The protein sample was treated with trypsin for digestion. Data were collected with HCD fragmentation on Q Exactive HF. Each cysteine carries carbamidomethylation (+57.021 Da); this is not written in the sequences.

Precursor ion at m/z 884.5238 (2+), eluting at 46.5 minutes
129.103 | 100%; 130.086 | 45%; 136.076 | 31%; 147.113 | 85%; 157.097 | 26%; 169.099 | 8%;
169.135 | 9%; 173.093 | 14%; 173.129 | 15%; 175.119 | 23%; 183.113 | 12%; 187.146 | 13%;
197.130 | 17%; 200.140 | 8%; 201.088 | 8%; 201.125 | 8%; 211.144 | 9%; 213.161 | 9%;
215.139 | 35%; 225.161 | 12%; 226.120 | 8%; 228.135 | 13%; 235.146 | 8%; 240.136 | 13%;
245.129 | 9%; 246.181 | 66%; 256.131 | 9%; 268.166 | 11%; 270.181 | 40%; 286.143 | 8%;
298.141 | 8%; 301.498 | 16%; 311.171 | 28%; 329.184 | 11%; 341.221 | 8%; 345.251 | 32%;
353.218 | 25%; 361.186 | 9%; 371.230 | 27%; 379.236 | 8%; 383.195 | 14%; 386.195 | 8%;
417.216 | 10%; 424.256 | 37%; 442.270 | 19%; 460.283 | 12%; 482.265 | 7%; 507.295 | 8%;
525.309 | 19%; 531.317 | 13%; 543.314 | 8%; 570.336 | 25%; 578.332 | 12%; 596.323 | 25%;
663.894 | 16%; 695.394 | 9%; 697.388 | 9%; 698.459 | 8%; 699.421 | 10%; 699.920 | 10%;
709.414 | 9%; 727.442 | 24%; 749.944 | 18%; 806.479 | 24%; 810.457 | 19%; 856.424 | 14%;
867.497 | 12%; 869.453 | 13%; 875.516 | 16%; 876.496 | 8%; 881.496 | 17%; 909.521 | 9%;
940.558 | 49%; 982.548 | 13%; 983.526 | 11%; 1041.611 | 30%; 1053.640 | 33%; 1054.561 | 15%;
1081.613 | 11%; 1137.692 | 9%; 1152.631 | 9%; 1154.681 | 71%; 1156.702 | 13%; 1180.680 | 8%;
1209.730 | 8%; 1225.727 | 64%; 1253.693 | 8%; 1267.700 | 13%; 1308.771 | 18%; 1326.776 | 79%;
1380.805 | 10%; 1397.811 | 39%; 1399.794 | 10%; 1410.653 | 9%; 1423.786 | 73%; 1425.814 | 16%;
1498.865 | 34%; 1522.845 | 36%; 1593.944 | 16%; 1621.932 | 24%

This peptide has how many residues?
It has 18 residues.

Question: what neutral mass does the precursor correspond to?
1767.033 Da [(m/z − 1.00728) × 2].

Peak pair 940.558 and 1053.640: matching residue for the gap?
With a residue mass of 113.084, leucine or isoleucine (L/I) matches the gap of 113.082.

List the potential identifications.
GVLTATATLGRPVADVVK
ID confidence: 99%

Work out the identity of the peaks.
a2+ = 129.10; y1-NH3+ = 130.09; y1+ = 147.11; b2+ = 157.10; int. PV-CO = 169.14; int. TA = 173.09; int. LT-CO = 187.15; int. PV = 197.13; int. VL = 213.16; int. LT = 215.14; y2+ = 246.18; int. PVA = 268.17; b3+ = 270.18; int. VAD = 286.14; y3+ = 345.25; b4-H2O+ = 353.22; b4+ = 371.23; int. PVAD = 383.20; b5-H2O+ = 424.26; b5+ = 442.27; y4+ = 460.28; int. PVADV = 482.27; b6-H2O+ = 525.31; y5+ = 531.32; b6+ = 543.31; y13++ = 663.89; b8-H2O+ = 697.39; y14++ = 699.42; y14++ M+1 = 699.92; y7-H2O+ = 709.41; y7+ = 727.44; y15++ = 749.94; y16++ = 806.48; b10-H2O+ = 867.50; parent-H2O++ = 875.52; y9+ = 940.56; b11+ = 1041.61; y10+ = 1053.64; y11+ = 1154.68; y12+ = 1225.73; b14+ = 1308.77; y13+ = 1326.78; y14-NH3+ = 1380.81; y14+ = 1397.81; b15+ = 1423.79; y15+ = 1498.87; b16+ = 1522.85; y16-H2O+ = 1593.94; b17+ = 1621.93

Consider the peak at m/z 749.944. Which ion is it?
The signal at m/z 749.944 corresponds to y15++, namely the last 15 residues (TATATLGRPVADVVK), charge 2+.

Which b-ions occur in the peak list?
b2, b3, b4, b5, b6, b11, b14, b15, b16 and b17.

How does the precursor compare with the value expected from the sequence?
Calculation gives m/z 884.5200, hence an error of +4.3 ppm.